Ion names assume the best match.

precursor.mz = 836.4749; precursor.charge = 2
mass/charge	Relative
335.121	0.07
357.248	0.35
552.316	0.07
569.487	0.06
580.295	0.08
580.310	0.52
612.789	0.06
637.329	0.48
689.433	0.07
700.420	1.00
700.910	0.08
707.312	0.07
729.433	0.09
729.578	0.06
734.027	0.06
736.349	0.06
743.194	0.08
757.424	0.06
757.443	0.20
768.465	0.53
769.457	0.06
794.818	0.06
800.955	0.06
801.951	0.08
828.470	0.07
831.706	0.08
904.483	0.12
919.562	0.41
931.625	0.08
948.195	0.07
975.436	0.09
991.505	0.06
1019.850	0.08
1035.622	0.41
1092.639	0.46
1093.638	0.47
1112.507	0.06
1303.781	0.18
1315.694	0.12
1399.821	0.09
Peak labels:
357.25	y3
768.47	y8
1035.62	y11
1092.64	y12
1399.82	y15
700.42	y15 2+
757.44	y17 2+
800.96	y18 2+
580.31	b7
637.33	b8
904.48	b11
1315.69	b16
552.32	a7
1093.64	y12 13C
Peptide call: ASGGPPIGPAVGPTGVPIK - 90%
Modifications: none
Formula: C76H126N20O22
Mass error: -0.2 ppm
Matched intensity: 68%
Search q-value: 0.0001
Protein: Large ribosomal subunit protein uL11 (rpl11, A0ABY6HYH7)
Protein positions: 16-34
Order not shown by the fragments: P5-I7, P9-V11, G12-V16, P17-K19

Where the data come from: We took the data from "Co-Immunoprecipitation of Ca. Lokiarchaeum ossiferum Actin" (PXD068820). The origin of the sample is Candidatus Lokiarchaeum ossiferum. Recorded for this sample: material: formaldehyde-crosslinked cell lysate; treatment: anti-Lokiactin antibody pull-down; extract: immunoprecipitation, on-bead digest. The digest was prepared with trypsin. Mass spectrometer: timsTOF HT.